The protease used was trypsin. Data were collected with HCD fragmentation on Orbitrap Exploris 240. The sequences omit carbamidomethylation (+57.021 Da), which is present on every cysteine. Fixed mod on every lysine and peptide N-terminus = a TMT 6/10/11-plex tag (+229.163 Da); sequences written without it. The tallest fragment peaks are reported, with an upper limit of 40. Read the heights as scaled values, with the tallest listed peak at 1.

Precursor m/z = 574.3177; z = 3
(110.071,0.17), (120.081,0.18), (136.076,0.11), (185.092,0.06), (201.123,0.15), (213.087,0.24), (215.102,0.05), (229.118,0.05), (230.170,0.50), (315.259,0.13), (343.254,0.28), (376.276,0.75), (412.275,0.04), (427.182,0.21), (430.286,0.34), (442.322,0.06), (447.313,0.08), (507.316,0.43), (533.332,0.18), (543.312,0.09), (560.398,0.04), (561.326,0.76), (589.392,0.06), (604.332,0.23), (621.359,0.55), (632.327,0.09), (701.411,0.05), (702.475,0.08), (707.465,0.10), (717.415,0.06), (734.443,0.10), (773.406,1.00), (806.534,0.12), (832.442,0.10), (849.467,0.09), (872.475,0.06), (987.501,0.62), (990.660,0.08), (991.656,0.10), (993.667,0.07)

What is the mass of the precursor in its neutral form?
A neutral mass of 1719.931 Da follows from (m/z − 1.00728) × 3.

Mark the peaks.
y(1) +K: 376.276
y(2) +M: 507.316
y(3) +N: 621.359
y(4) +L: 734.443
y(5) +D: 849.467
b(1) +I: 343.254
b(2) +S: 430.286
b(3) +M: 561.326
b(5) +PD: 773.406
b(6) +V: 872.475
b(7) +D: 987.501
y(3)-NH3: 604.332
y(4)-NH3: 717.415
y(5)-NH3: 832.442
b(2)-H2O: 412.275
b(3)-H2O: 543.312
a(1): 315.259
a(3): 533.332
int. PD-CO: 185.092
int. DL-CO: 201.123
int. PD: 213.087
int. DV: 215.102
int. DL: 229.118
int. PDVD: 427.182
intact tag: 230.170

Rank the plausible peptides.
ISMPDVDLNMK (99%)

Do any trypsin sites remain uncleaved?
None present.

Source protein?
AHNAK nucleoprotein (Ahnak, E9Q616), residues 1194 to 1204.

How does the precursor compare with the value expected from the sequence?
The calculated m/z equals 574.3174; accordingly, the error equals +0.4 ppm.